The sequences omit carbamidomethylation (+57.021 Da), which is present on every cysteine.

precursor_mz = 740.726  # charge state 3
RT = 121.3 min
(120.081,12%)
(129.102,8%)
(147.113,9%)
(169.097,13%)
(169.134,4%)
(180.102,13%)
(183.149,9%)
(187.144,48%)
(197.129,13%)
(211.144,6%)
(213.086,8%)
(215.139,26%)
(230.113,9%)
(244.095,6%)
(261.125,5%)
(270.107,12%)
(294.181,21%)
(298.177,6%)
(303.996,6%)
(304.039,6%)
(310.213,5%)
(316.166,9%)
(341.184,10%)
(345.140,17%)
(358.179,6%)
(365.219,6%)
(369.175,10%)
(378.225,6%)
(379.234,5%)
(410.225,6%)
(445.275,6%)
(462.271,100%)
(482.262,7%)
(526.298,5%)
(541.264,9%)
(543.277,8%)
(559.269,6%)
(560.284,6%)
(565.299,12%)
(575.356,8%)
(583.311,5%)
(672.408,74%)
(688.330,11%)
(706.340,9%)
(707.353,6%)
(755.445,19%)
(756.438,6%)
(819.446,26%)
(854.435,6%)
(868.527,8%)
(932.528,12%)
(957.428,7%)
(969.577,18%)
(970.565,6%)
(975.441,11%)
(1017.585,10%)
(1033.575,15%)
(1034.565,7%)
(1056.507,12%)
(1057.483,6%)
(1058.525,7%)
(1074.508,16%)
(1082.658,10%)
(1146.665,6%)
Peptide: TLTQDFPDGVITLM(+15.99)PLPAFK - 99%
Mods: oxidation on M14 | Chemical formula: C103H162N22O30S | Calculated mass: 2219.1548 Da | Share of listed intensity explained: 84% | Bonds covered: 14 of 19 | From protein: Fumarate reductase iron-sulfur subunit (frdB, A0AAI8MPD6) | Residues: 85-104 | Residues the ladder does not order: T1-L2, T3-D5, P7-G9
Matched peaks:
462.271 → y4
672.408 → y6
187.144 → a2
215.139 → b2
819.446 → y7
294.181 → y2
755.445 → y7-64
969.577 → y9-64
345.140 → int. TQD
1074.508 → b10
1033.575 → y9
197.129 → b2-18
169.097 → int. PA
120.081 → imm. F
1056.507 → b10-18
270.107 → int. PDG
932.528 → y8
688.330 → b6-18
975.441 → b9
369.175 → int. PDGV
1082.658 → y10-64
183.149 → int. PL-28
230.113 → int. TQ
541.264 → b5-18
706.340 → b6
147.113 → y1
316.166 → int. PAF
129.102 → y1-18
213.086 → int. PD
868.527 → y8-64
575.356 → y5
957.428 → b9-18
482.262 → int. PDGVI
559.269 → b5
358.179 → int. LM(+15.99)P
1146.665 → y10
244.095 → int. QD
410.225 → y7^2+
378.225 → y7-64^2+
211.144 → int. PL
365.219 → y3
298.177 → b3-18
1057.483 → b10-17
261.125 → int. LM(+15.99)
583.311 → int. PDGVIT
379.234 → int. PLPA

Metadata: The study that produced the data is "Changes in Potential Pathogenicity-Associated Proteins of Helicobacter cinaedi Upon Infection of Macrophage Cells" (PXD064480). The sample analysed here came from Helicobacter cinaedi CCUG 18818 = ATCC BAA-847. The sample: strain: ATCC BAA-847. The protein sample was treated with trypsin for digestion. Recorded on Q Exactive HF.